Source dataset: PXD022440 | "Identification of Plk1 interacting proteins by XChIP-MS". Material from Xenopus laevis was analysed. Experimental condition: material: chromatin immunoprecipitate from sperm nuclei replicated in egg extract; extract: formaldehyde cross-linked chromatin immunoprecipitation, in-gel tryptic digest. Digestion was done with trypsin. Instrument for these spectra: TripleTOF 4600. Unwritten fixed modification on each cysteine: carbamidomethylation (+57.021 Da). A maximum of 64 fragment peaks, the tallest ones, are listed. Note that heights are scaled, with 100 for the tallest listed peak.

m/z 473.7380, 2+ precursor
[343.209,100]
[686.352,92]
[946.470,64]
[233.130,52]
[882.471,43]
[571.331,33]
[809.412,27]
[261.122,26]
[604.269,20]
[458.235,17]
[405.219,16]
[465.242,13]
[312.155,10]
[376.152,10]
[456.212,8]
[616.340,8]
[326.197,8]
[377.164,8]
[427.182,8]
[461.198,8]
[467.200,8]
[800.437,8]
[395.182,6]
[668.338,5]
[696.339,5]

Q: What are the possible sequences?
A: M[+15.9949]LDIDPAR
ID confidence: high

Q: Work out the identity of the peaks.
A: [(233.130, "a2+"), (261.122, "b2+"), (312.155, "b3-CH4SO+"), (343.209, "y3+"), (376.152, "b3+"), (458.235, "y4+"), (604.269, "b5+"), (668.338, "y6-H2O+"), (686.352, "y6+"), (946.470, "parent+")]

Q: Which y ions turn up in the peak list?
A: y3, y4 and y6.

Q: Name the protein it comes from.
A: Acetyl-CoA acetyltransferase B, mitochondrial (acat1-b, Q6GN02), residues 359 to 366; the same sequence is also encoded elsewhere (other genes: 1).

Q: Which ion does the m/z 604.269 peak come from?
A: m/z 604.269 is assigned as b5+, that is, the first 5 residues (MLDID), charge 1+.